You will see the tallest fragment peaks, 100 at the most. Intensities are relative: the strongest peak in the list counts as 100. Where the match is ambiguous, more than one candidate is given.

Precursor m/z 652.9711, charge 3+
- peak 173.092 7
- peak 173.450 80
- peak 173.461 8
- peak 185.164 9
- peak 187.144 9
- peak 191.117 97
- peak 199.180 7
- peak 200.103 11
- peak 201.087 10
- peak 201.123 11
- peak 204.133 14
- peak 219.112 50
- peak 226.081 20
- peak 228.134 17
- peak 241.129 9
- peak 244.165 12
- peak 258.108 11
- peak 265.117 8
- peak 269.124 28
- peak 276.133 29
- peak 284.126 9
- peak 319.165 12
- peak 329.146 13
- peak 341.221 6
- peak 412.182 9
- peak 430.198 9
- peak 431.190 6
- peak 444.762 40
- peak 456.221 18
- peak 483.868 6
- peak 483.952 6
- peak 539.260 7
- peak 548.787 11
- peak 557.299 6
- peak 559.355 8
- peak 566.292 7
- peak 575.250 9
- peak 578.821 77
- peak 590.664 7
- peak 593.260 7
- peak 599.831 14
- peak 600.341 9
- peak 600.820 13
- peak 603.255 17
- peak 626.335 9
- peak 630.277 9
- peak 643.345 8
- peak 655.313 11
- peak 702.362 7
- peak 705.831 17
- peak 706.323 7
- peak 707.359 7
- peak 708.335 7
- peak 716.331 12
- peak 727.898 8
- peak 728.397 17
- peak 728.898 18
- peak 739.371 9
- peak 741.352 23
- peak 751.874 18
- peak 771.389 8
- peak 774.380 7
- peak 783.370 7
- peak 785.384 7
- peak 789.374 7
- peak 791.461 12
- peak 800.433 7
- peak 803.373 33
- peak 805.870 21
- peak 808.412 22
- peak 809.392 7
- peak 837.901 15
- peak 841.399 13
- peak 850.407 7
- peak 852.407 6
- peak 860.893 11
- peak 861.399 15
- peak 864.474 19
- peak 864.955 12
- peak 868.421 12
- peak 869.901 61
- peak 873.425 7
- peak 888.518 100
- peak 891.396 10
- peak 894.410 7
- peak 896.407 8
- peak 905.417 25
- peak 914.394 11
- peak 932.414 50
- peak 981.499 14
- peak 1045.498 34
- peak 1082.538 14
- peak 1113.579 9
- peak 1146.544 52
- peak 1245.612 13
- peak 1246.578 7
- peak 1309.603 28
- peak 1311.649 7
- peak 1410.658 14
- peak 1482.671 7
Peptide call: FAGAEATYTIESLM[+15.9949]HDGK 0.99
Theoretical neutral mass: 1955.8935 Da
Bond coverage: 16 of 17
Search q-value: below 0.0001
Precursor neutral mass: 1955.891 Da
Peaks accounted for: {"173.092": "int. AT", "191.117": "a2", "200.103": "int. AGA", "201.087": "int. AE", "201.123": "int. SL", "204.133": "y2", "219.112": "b2", "258.108": "int. GAE", "265.117": "int. TY", "276.133": "b3", "319.165": "y3", "329.146": "int. AGAE", "456.221": "y4", "539.260": "y5-CH4SO", "603.255": "y5", "655.313": "y11 2+", "705.831": "y12 2+", "716.331": "y6", "739.371": "y7-CH4SO", "741.352": "y13 2+", "803.373": "y7", "805.870": "y14 2+", "809.392": "y15-CH4SO 2+", "837.901": "y16-CH4SO 2+", "841.399": "y15 2+", "860.893": "y16-H2O 2+", "861.399": "y16-NH3 2+", "868.421": "y8-CH4SO", "869.901": "y16 2+", "873.425": "y17-CH4SO 2+", "894.410": "b9-H2O", "896.407": "y17-H2O 2+", "905.417": "y17 2+", "914.394": "y8-H2O", "932.414": "y8", "981.499": "y9-CH4SO", "1045.498": "y9", "1146.544": "y10", "1245.612": "y11-CH4SO", "1309.603": "y11", "1410.658": "y12"}

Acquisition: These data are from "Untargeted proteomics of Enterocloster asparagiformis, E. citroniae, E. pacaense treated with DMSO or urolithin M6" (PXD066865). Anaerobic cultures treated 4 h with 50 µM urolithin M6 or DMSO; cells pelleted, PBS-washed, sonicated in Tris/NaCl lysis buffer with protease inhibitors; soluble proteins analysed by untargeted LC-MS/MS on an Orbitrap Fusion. The sample: material: cell lysate; treatment: vehicle (DMSO); time: 4 h. The proteins had been digested by trypsin. Data were collected on Orbitrap Fusion.